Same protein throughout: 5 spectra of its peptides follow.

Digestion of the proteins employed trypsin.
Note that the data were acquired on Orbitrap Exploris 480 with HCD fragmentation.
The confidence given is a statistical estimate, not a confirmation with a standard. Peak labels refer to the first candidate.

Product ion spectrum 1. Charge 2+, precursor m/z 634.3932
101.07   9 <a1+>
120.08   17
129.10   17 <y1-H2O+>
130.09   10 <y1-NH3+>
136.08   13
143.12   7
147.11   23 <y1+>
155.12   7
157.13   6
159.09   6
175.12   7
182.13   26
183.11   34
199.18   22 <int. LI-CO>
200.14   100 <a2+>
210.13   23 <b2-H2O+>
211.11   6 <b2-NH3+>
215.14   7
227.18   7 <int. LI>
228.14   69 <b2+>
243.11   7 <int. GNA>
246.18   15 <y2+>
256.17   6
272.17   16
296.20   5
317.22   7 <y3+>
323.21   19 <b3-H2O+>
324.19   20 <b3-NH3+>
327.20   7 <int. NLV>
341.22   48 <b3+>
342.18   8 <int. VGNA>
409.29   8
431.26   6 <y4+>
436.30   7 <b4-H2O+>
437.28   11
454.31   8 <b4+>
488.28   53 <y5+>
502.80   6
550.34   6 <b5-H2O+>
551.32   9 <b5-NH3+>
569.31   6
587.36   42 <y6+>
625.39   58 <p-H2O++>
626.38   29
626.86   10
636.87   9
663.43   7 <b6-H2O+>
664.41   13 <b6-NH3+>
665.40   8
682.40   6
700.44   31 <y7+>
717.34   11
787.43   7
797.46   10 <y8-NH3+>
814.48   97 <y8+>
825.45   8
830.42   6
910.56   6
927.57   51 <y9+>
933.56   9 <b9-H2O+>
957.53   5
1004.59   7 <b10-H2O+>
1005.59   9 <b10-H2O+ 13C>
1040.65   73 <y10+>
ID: QVLINLVGNAVK
Confidence in the match: firm, 99%

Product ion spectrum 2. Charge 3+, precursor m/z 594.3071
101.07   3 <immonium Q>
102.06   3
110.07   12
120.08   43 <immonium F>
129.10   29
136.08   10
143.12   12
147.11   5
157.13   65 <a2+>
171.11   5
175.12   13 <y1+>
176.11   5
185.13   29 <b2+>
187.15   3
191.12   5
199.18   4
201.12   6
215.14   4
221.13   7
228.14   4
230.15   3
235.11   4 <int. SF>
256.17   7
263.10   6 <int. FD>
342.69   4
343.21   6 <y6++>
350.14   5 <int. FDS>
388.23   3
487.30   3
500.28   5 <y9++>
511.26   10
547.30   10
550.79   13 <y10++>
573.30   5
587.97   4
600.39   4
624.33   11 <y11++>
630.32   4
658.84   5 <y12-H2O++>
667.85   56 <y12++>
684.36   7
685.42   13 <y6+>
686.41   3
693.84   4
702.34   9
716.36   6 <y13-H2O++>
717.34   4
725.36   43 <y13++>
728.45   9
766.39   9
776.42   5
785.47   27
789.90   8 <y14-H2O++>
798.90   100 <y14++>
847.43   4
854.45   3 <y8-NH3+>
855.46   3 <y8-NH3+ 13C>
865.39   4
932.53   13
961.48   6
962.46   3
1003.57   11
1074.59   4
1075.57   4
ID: AIFDSFTQADVSPARR
Confidence in the match: firm, 99%
Another precursor seems to contribute: IAAFGGAIVVNR [z=2] - 256.17 b3+ | 388.23 y3+ | 487.30 y4+ | 600.39 y5+ | 728.45 y7+ | 785.47 y8+ | 932.53 y9+ | 1003.57 y10+

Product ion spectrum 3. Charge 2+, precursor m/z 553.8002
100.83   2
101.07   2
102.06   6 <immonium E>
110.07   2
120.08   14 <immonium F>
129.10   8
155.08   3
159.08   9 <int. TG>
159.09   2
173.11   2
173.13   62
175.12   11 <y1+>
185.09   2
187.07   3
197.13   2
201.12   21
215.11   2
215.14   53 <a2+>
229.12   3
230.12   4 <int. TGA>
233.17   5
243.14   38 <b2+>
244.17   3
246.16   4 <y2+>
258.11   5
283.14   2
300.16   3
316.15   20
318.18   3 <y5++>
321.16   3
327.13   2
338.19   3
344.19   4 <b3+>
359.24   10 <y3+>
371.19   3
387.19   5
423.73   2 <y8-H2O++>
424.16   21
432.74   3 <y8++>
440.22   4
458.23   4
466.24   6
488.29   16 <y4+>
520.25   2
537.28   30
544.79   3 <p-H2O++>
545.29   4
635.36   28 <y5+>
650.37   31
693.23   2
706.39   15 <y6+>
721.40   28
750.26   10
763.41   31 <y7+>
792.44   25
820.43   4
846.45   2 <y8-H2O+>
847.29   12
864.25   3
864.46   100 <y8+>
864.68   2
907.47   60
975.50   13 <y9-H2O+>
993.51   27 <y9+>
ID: IETGAFELAR
Confidence in the match: firm, 99%

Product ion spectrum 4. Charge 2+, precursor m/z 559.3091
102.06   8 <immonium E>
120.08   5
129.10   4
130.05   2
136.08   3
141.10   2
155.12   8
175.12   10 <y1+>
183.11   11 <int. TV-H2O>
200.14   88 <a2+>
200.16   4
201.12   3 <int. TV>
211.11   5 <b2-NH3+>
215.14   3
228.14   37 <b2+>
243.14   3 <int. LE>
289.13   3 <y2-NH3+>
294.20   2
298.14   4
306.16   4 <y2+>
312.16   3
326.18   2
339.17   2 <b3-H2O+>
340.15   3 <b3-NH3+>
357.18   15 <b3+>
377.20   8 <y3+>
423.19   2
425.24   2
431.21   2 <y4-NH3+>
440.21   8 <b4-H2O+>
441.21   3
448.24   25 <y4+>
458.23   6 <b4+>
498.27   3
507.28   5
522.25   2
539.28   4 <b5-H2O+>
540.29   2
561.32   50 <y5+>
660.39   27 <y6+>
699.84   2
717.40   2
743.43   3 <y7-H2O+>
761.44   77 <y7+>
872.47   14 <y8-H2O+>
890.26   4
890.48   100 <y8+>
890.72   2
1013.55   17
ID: NLETVLAAMR
Confidence in the match: firm, 99%

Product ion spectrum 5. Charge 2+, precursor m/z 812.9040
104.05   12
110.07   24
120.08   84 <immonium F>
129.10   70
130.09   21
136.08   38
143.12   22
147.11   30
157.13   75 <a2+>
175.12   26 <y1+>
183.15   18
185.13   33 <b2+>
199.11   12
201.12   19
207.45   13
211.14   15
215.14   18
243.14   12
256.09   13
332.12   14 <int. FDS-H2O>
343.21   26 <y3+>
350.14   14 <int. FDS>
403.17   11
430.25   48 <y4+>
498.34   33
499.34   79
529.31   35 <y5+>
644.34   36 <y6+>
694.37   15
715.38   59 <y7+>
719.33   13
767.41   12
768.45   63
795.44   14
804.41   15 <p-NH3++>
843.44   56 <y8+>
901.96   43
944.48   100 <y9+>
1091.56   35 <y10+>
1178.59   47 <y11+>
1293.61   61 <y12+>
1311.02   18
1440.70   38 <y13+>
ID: AIFDSFTQADVSPAR
Confidence in the match: firm, 99%

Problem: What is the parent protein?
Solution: Sensory/regulatory protein RpfC (C3Y92_11755, A0A4P6HRE3, Solidesulfovibrio carbinolicus).

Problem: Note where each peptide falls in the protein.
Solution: IETGAFELAR (180-189), QVLINLVGNAVK (237-248), AIFDSFTQADVSPAR (291-305), AIFDSFTQADVSPARR (291-306), NLETVLAAMR (605-614).

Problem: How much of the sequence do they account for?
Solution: 8% (48 of 620 residues).